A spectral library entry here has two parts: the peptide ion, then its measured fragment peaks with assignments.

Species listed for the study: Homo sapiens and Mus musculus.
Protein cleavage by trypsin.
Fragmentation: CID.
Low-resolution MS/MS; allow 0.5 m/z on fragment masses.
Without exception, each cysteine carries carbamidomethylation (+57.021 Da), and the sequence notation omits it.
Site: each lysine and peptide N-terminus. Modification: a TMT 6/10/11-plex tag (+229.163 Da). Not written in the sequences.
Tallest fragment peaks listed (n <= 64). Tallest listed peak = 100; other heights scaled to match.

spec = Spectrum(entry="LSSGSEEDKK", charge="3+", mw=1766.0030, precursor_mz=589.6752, MZ=np.array([230.2, 315.3, 326.0, 343.2, 366.5, 367.3, 376.0, 415.7, 424.8, 430.2, 489.5, 504.3, 536.2, 537.1, 538.6, 545.4, 548.1, 548.9, 550.1, 553.5, 557.1, 559.1, 571.8, 573.8, 574.9, 576.3, 577.3, 578.0, 579.5, 580.6, 583.6, 597.5, 625.6, 626.4, 643.2, 650.2, 651.2, 652.3, 660.3, 669.2, 670.1, 692.3, 696.2, 696.8, 703.6, 705.3, 712.6, 713.2, 769.6, 772.5, 790.2, 796.5, 797.5, 798.3, 805.0, 805.7, 806.7, 919.4, 920.5, 1034.3, 1035.2, 1036.2, 1116.3, 1117.3]), RelativeIntensity=np.array([12, 3, 7, 7, 3, 69, 8, 2, 12, 5, 17, 2, 4, 4, 2, 3, 2, 6, 6, 2, 2, 38, 5, 3, 2, 4, 3, 6, 6, 4, 18, 1, 2, 2, 2, 17, 16, 2, 2, 4, 2, 2, 2, 3, 3, 6, 10, 18, 21, 2, 6, 12, 9, 4, 50, 34, 100, 3, 1, 22, 6, 3, 2, 2]), assignment=["", "", "", "b1", "", "y2 2+", "y1", "", "y3 2+", "b2", "y4 2+", "", "", "", "", "", "", "", "", "", "", "", "", "", "", "", "", "", "", "", "precursor-H2O 3+", "", "", "", "b5-H2O", "", "", "", "", "y8 2+", "", "", "b9 2+", "", "", "", "", "y9 2+", "", "", "b6", "", "", "", "", "", "", "b7", "b7 iso1", "b8", "b8 iso1", "", "", ""])
Probability: 0.99

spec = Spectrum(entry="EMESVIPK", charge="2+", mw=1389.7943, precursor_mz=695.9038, MZ=np.array([230.3, 359.2, 374.0, 376.2, 393.1, 400.2, 449.7, 473.2, 474.4, 487.2, 504.2, 505.2, 513.7, 531.0, 539.2, 548.3, 557.3, 563.1, 586.3, 587.5, 594.7, 619.2, 661.6, 664.0, 670.3, 674.4, 675.1, 677.8, 678.5, 680.7, 684.2, 685.1, 686.9, 705.9, 717.3, 747.5, 772.4, 785.4, 787.7, 803.4, 805.6, 834.7, 886.3, 887.4, 898.4, 918.4, 919.4, 973.3, 974.6, 1026.5, 1027.4, 1032.4, 1060.3, 1061.3, 1095.4, 1113.6, 1114.5, 1188.3, 1232.4, 1233.4, 1234.5, 1235.5, 1236.5, 1339.5]), RelativeIntensity=np.array([12, 13, 17, 17, 10, 8, 21, 100, 30, 55, 14, 12, 11, 35, 8, 28, 87, 6, 26, 9, 13, 22, 9, 9, 13, 10, 6, 6, 9, 6, 24, 6, 21, 6, 8, 26, 14, 21, 13, 8, 50, 7, 6, 14, 20, 73, 14, 59, 14, 18, 6, 8, 18, 9, 7, 23, 6, 7, 6, 16, 6, 7, 8, 8]), assignment=["", "b1 or y1-NH3", "", "y1", "", "", "", "y2", "y2 iso1", "", "", "", "", "", "", "", "", "", "y3", "y3 iso1", "", "b3", "", "", "", "", "", "", "", "", "", "", "precursor-H2O 2+", "", "", "", "y5", "", "", "", "", "", "", "", "", "b6", "b6 iso1", "", "", "", "", "y7", "", "", "", "", "", "", "", "", "", "", "", ""])
Probability: 0.99